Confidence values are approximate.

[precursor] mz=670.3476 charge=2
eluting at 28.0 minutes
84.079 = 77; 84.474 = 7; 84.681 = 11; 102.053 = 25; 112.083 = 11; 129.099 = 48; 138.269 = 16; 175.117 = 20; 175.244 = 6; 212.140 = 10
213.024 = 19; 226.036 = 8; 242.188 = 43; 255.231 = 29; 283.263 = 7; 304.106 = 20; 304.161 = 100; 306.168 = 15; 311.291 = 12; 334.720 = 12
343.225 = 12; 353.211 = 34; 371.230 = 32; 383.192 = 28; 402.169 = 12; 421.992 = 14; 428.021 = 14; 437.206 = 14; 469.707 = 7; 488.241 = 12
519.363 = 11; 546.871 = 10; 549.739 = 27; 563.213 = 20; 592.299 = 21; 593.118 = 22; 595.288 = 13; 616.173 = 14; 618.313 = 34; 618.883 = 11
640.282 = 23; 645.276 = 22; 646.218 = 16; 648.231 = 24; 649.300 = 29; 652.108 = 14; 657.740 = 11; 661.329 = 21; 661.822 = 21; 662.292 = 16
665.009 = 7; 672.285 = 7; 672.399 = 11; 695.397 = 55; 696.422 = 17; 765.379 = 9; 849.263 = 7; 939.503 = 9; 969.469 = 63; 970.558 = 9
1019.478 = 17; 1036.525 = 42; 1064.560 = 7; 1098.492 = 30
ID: KIEPQVPEDER
P(correct): 0.99
Monoisotopic mass: 1338.6779 Da
Share of listed intensity explained: 46%
Assigned peaks: 84.08 = immonium K-NH3; 102.05 = immonium E; 175.12 = y1+; 242.19 = b2+; 304.16 = y2+; 353.21 = b3-H2O+; 371.23 = b3+; 402.17 = y3-NH3+; 645.28 = y5+; 661.33 = precursor-H2O++; 661.82 = precursor-NH3++; 695.40 = b6+; 969.47 = y8+; 1019.48 = b9-NH3+; 1036.53 = b9+; 1098.49 = y9+

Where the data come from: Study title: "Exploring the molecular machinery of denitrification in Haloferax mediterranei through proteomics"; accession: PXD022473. Taxonomy: Haloferax mediterranei ATCC 33500. The sample: strain: R-4 (ATCC 33500); material: membrane fraction (detergent micelles); genotype: wild type; treatment: anaerobic with 50 mM nitrate (denitrifying); time: 6 days anaerobic incubation; medium: 20% salt water with 0.5% yeast extract; extract: Triton X-100 solubilised membrane proteins; method: reversed-phase peptide LC, positive ESI QTOF, Auto MS/MS. Digestion protease: trypsin. The technique used to fragment the peptides was CID.